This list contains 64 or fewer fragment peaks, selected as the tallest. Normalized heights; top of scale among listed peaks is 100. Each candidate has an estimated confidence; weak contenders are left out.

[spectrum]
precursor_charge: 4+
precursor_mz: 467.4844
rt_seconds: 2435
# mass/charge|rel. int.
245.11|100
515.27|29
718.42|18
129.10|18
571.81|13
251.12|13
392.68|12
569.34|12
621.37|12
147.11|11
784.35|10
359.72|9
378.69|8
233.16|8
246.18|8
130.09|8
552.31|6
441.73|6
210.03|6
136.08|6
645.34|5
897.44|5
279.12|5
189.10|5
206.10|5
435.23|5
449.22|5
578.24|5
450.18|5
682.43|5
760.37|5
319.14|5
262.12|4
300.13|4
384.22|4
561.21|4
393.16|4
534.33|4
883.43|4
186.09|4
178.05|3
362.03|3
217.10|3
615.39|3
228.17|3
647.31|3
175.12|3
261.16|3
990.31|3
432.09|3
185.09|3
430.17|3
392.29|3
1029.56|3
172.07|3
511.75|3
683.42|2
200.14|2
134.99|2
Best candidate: MFNGQFLFDRPMHVK (prob. 99%)
Mods: none; Mass error: +0.8 ppm; Intensity explained: 32%; Protein: Myelin expression factor 2 (MYEF2, Q9P2K5); Location: 292-306; Protein's organism: Homo sapiens; Termini: one end was not made by the enzyme
Fragment matches: y1 (147.11), y2 (246.18), y6 2+ (384.22), y7 2+ (441.73), y8 2+ (515.27), y9 2+ (571.81), y10 2+ (645.34), b2 (279.12), b3 (393.16), b4 (450.18), b5 (578.24), y1-H2O (129.10), y1-NH3 (130.09), y2-H2O (228.17), b5-NH3 (561.21), a2 (251.12), internal NGQ (300.13)

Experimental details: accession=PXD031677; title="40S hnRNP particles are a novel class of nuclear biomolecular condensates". Sample organism: Homo sapiens. Cleaved with trypsin.